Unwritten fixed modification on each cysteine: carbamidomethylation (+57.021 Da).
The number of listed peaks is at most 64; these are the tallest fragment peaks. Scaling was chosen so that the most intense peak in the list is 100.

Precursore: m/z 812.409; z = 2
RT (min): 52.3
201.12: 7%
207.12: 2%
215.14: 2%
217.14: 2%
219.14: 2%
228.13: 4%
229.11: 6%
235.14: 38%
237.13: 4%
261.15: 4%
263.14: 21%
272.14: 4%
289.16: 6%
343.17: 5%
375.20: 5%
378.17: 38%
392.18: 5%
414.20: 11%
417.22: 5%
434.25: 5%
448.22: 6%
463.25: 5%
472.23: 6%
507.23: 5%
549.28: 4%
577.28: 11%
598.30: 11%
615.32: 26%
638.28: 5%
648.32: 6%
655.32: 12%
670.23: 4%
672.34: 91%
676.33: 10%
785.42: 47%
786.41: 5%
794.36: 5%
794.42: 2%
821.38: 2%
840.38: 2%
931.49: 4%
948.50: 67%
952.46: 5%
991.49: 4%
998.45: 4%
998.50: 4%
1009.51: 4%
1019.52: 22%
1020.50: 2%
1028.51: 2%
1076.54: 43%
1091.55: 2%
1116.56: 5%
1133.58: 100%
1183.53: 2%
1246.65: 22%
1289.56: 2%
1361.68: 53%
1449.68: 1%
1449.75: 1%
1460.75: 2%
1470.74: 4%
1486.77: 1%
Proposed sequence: YVDLGGAYIGPTQNR
Estimated confidence: 0.99
Other contenders: none
Modifications: none; Molecular formula: C72H110N20O23; Intensity explained: 81%; Cleavages seen: 13 of 14; Taxon: Oncorhynchus mykiss; Residues the ladder does not order: P11-T12
Annotated peaks: 228.13 = internal LGG, 235.14 = a2, 263.14 = b2, 272.14 = y2-NH3, 289.16 = y2, 378.17 = b3, 417.22 = y3, 598.30 = y5-NH3, 615.32 = y5, 655.32 = y6-NH3, 672.34 = y6, 676.33 = b7, 785.42 = y7, 821.38 = b8-H2O, 948.50 = y8, 952.46 = b9, 991.49 = b10-H2O, 1009.51 = b10, 1019.52 = y9, 1076.54 = y10, 1116.56 = y11-NH3, 1133.58 = y11, 1246.65 = y12, 1361.68 = y13, 1449.68 = b14, 1460.75 = y14

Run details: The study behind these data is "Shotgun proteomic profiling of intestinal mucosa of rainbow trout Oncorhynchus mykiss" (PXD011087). The sample material stems from Oncorhynchus mykiss. Rainbow trout were bath-exposed to Yersinia ruckeri biotype 1 (CSF007-82) or biotype 2 (A7959-11), or mock-exposed to sterile broth, and the posterior intestinal mucosa was sampled to profile proteome changes. Pools of three fish form three biological replicates per group; these runs are the information-dependent acquisition runs at 3 days post exposure. Conditions of this sample: material: posterior intestinal mucosa; treatment: Yersinia ruckeri biotype 2 (A7959-11) bath exposure; time: 3 days post exposure; extract: FASP tryptic digest. Digestion: trypsin. Instrument used: TripleTOF 5600.